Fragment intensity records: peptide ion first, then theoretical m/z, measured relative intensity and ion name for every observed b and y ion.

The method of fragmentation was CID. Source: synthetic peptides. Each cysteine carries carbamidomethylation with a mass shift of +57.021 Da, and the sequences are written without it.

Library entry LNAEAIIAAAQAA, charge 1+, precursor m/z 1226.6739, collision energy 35
612.335 2 b6
615.346 1 y7
725.419 2 b7
796.456 6 b8
867.493 18 b9
938.531 32 b10
1066.589 23 b11
1137.626 100 b12

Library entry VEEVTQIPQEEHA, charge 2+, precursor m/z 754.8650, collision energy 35
229.118 2 b2
358.161 5 b3
457.229 6 b4
485.199 2 y4
558.277 3 b5
640.810 6 y11^2
686.336 14 b6
710.310 100 y6
799.420 50 b7
823.394 30 y7
951.453 8 y8
1024.531 1 b9
1052.501 19 y9
1151.569 4 y10
1153.573 1 b10
1280.612 2 y11

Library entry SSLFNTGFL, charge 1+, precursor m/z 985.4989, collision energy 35
437.239 5 y4
549.267 20 b5
551.282 32 y5
650.314 20 b6
698.351 34 y6
707.336 11 b7
811.435 23 y7
854.404 100 b8

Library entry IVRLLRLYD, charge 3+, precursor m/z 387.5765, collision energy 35
134.045 4 y1
185.134 5 b3^2
213.160 2 b2
297.108 2 y2
298.218 1 b5^2
369.261 6 b3
376.269 7 b6^2
432.811 7 b7^2
474.785 28 y7^2
482.345 1 b4
514.342 52 b8^2
524.319 100 y8^2
566.293 4 y4

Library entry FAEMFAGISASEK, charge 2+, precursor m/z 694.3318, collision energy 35
219.113 11 b2
276.155 4 y2
348.155 24 b3
363.187 24 y3
434.225 36 y4
455.237 2 y9^2
479.196 23 b4
520.758 15 y10^2
521.257 100 y5
585.279 15 y11^2
620.798 3 y12^2
626.264 45 b5
634.341 22 y6
754.323 14 b7
762.399 93 y8
867.407 57 b8
909.468 91 y9
954.439 21 b9
1025.476 10 b10
1040.508 44 y10
1112.508 5 b11
1169.551 28 y11
1240.588 5 y12
1241.551 25 b12

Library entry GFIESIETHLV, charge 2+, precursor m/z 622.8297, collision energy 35
205.097 2 b2
231.170 7 y2
318.181 12 b3
356.205 2 y6^2
368.229 15 y3
447.224 27 b4
464.243 4 y8^2
469.277 27 y4
507.748 38 b9^2
520.785 3 y9^2
534.256 15 b5
564.290 100 b10^2
594.319 22 y10^2
598.320 66 y5
647.340 9 b6
711.404 29 y6
776.383 14 b7
798.436 73 y7
877.430 4 b8
927.478 32 y8
1014.489 23 b9
1127.573 2 b10

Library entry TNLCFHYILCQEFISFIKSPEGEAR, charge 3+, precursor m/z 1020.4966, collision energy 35
329.661 2 y6^2
375.199 3 y3
387.174 5 b6^2
432.220 15 y4
437.225 3 y8^2
468.705 7 b7^2
489.213 7 b4
493.767 5 y9^2
525.247 7 b8^2
561.263 3 y5
567.301 10 y10^2
581.789 7 b9^2
610.817 15 y11^2
636.281 12 b5
658.315 45 y6
661.805 18 b10^2
667.359 5 y12^2
725.834 13 b11^2
740.893 10 y13^2
745.348 100 y7
773.340 18 b6
790.355 37 b12^2
805.415 15 y14^2
863.889 18 b13^2
869.444 13 y15^2
873.442 73 y8
920.431 23 b14^2
936.403 33 b7
949.459 43 y16^2
963.948 28 b15^2
986.527 77 y9
1006.001 45 y17^2
1037.482 10 b16^2
1049.487 20 b8
1062.543 42 y18^2
1094.024 17 b17^2
1133.595 25 y10
1144.075 62 y19^2
1158.071 7 b18^2
1162.571 27 b9
1201.587 28 b19^2
1212.604 67 y20^2
1220.627 47 y11
1250.114 12 b20^2
1286.139 40 y21^2
1314.635 18 b21^2
1322.602 13 b10
1333.711 20 y12
1343.146 5 b22^2
1366.154 27 y22^2
1407.667 30 b23^2
1422.696 13 y23^2
1443.186 7 b24^2
1450.661 3 b11
1480.779 12 y13
1579.703 8 b12
1609.822 5 y14
1726.772 5 b13
1839.856 7 b14
1926.888 3 b15

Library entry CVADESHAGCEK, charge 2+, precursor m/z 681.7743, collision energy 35
260.106 21 b2
276.155 2 y2
331.143 19 b3
351.155 2 y6^2
400.156 1 b7^2
436.186 5 y3
446.170 14 b4
459.193 6 y8^2
493.208 44 y4
516.706 7 y9^2
544.200 1 b10^2
552.225 32 y10^2
564.245 52 y5
575.213 14 b5
601.759 8 y11^2
608.721 36 b11^2
662.245 2 b6
701.304 27 y6
788.336 61 y7
799.304 15 b7
870.341 28 b8
917.378 49 y8
927.362 6 b9
1032.405 45 y9
1087.393 9 b10
1103.442 100 y10
1216.436 29 b11

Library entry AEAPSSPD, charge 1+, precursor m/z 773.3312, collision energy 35
231.098 3 y2
272.124 3 b3
318.130 4 y3
369.177 2 b4
456.209 1 b5
502.214 89 y5
543.241 100 b6
573.251 39 y6
640.294 3 b7

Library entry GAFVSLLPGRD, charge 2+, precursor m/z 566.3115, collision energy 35
276.134 15 b3
347.167 16 y3
375.203 13 b4
428.748 3 y8^2
444.220 100 y4
462.235 5 b5
499.793 29 b10^2
502.282 2 y9^2
537.801 6 y10^2
557.304 54 y5
575.319 6 b6
670.388 35 y6
688.403 49 b7
757.420 55 y7
785.456 2 b8
856.489 8 y8

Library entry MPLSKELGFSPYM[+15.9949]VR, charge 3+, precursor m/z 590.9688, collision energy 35
175.119 1 y1
229.101 2 b2
274.187 2 y2
292.647 2 y4^2
341.173 33 y5^2
342.185 7 b3
343.681 2 b6^2
384.689 14 y6^2
400.223 2 b7^2
421.223 3 y3
429.217 3 b4
458.223 4 y7^2
486.734 1 y8^2
502.268 8 b9^2
543.276 2 y9^2
545.784 22 b10^2
557.312 2 b5
584.286 9 y4
671.845 5 y11^2
681.339 59 y5
686.354 3 b6
715.361 17 y12^2
749.359 3 b13^2
768.371 20 y6
771.903 41 y13^2
798.894 1 b14^2
799.438 4 b7
820.429 100 y14^2
856.460 4 b8
915.439 2 y7
972.461 3 y8
1003.528 8 b9
1090.560 7 b10

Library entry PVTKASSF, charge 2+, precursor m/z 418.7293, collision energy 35
166.086 9 y1
197.128 22 b2
253.118 3 y2
298.176 2 b3
336.190 3 b7^2
340.150 1 y3
370.203 1 y7^2
497.308 2 b5
539.282 4 y5
584.340 3 b6
640.330 100 y6
671.372 7 b7
739.398 13 y7